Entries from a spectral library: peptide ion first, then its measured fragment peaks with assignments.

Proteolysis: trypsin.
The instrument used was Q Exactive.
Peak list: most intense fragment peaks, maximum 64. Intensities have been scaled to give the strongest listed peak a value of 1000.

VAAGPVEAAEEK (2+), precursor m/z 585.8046
110.071 / 119
115.087 / 69 internal-AA-CO
127.087 / 68 internal-GP-CO
127.596 / 33
129.066 / 38 internal-AG
129.102 / 471 y1-H2O
130.086 / 54 y1-NH3
136.075 / 103
139.459 / 38
143.081 / 45 internal-AA
143.118 / 695 a2
146.021 / 31
147.112 / 107 y1
151.062 / 33
155.081 / 106 internal-GP
157.097 / 33
169.133 / 157 internal-PV-CO
171.112 / 1000 b2
175.119 / 73
181.108 / 33
183.112 / 40
186.124 / 34
187.071 / 67
197.128 / 125 internal-PV
200.103 / 51 internal-AAG
208.332 / 30
209.103 / 77
214.053 / 45
220.408 / 31
226.118 / 46 internal-AGP
226.155 / 32
228.134 / 38
242.150 / 67 b3
280.957 / 31
300.000 / 41
321.040 / 55
344.380 / 90
370.363 / 66
387.188 / 38 y3-H2O
397.208 / 35 internal-PVEA
399.401 / 56
405.197 / 60 y3
431.990 / 42
436.721 / 154 y8²⁺
454.230 / 40
465.235 / 49 y9²⁺
468.742 / 32
476.234 / 107 y4
482.307 / 85
525.268 / 39
547.272 / 239 y5
549.263 / 42
596.348 / 35
597.280 / 49
658.306 / 31 y6-H2O
676.315 / 190 y6
678.304 / 35
775.387 / 68 y7
872.435 / 327 y8
921.402 / 87
928.483 / 194
929.461 / 448 y9
1000.492 / 433 y10
1071.528 / 140 y11
Probability correct: 99%

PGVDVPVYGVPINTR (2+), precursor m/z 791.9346
104.053 / 32
110.071 / 29
120.081 / 24
127.086 / 17 a2
129.102 / 44
136.075 / 352 Imm-Y
147.112 / 18
155.081 / 190 b2
157.133 / 43
159.091 / 21
161.091 / 84
167.081 / 38
169.133 / 41 internal-VP-CO
172.107 / 31
175.118 / 52 y1
183.148 / 78 internal-PI-CO
185.128 / 75
187.107 / 21 internal-VD-CO
197.128 / 42 internal-VP
201.123 / 20
211.144 / 59 internal-PI
215.102 / 24 internal-VD
219.079 / 17
220.489 / 17
226.154 / 46 a3
229.116 / 22
254.150 / 59 b3
321.156 / 23
323.171 / 44
344.517 / 45
351.166 / 72 b4-H2O
354.140 / 25
356.155 / 17
369.176 / 600 b4
370.525 / 26
371.188 / 17
417.211 / 20 internal-PVYG
422.239 / 43
432.148 / 19
434.184 / 18
440.249 / 234 a5
450.231 / 19 b5-H2O
466.228 / 18
468.243 / 221 b5
516.279 / 23 internal-PVYGV
565.300 / 21 b6
583.317 / 32 y5-NH3
599.314 / 96
600.344 / 178 y5
608.298 / 19
642.294 / 23
756.435 / 62 y7
919.497 / 116 y8
938.489 / 51
969.479 / 22
1018.562 / 43 y9
1059.383 / 23
1076.406 / 81
1100.511 / 27
1101.531 / 22
1115.617 / 1000 y10
1214.690 / 50 y11
1310.503 / 18
1329.709 / 39 y12
Probability correct: 99%